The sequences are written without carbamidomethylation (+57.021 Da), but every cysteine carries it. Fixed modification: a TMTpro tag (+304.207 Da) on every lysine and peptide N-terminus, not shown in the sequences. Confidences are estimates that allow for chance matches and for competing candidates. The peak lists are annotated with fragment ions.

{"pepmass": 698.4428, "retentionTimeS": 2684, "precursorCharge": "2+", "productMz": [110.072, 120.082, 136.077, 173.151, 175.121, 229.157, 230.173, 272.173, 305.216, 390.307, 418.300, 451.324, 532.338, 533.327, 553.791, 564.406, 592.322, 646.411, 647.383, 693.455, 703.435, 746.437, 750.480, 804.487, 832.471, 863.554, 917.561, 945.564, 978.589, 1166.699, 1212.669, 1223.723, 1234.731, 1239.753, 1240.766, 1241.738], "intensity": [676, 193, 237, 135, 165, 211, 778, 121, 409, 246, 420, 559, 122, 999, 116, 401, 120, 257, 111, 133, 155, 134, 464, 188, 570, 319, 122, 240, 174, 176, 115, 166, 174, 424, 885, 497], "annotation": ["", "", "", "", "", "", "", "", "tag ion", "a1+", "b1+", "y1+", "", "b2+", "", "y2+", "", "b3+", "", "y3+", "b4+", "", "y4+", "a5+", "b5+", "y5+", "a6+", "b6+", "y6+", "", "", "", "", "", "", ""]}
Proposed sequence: LDLGELK
Conf.: 98%
Mods: only the fixed ones | Theoretical neutral mass: 1394.8630 Da | Bonds covered: 6 of 6 | Measured neutral mass: 1394.871 Da | Order not shown by the fragments: none

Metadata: Sample source (organism): Mus musculus. enzyme=trypsin. Analysis was carried out on Orbitrap Fusion Lumos.